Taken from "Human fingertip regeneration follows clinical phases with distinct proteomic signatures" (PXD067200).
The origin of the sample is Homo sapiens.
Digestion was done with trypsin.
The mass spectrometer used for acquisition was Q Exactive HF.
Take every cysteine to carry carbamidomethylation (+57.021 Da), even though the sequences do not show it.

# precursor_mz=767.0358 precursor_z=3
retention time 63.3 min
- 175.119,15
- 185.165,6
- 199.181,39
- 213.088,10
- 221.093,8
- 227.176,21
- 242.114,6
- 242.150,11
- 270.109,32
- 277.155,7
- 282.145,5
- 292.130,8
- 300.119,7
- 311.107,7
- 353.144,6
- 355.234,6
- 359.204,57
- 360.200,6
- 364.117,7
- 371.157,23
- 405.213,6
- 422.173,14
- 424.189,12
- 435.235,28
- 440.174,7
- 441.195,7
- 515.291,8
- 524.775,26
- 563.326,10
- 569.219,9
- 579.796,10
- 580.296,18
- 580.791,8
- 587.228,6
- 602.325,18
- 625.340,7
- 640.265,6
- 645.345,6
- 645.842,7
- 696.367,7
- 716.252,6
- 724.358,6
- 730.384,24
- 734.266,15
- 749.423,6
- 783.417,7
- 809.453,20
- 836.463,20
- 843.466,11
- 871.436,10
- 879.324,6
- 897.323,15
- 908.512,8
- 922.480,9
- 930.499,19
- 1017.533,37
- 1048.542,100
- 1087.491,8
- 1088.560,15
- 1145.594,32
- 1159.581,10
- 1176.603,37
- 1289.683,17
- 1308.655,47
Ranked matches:
#1 [Delta:H(2)C(2)]-GGETSEM[Oxidation]YLIQPDSSVKPYR (confidence 85%)
Calculated mass: 2298.0838 Da | Explained intensity: 58% | Backbone bonds with an ion: 13 of 19 | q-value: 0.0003
Labelled peaks: 1048.542 [y9], 199.181 [LI-CO internal], 1176.603 [y10], 270.109 [b3], 435.235 [y3], 524.775 [y9++], 371.157 [b4], 227.176 [LI internal], 836.463 [y7], 580.296 [y10-NH3++], 1289.683 [y11], 734.266 [b7], 175.119 [y1], 897.323 [b8], 424.189 [M[Oxidation]YL internal], 242.150 [IQ internal], 579.796 [y10-H2O++], 1159.581 [y10-NH3], 213.088 [PD internal], 563.326 [y4], 569.219 [b6-H2O], 277.155 [YL internal], 364.117 [SEM[Oxidation] internal], 300.119 [PDS internal], 311.107 [M[Oxidation]Y internal], 783.417 [y13++], 645.842 [y11++ iso1], 440.174 [b5-H2O], 587.228 [b6], 716.252 [b7-H2O], 353.144 [b4-H2O], 749.423 [y6], 879.324 [b8-H2O], 242.114 [a3], 645.345 [y11++], 355.234 [LIQ internal]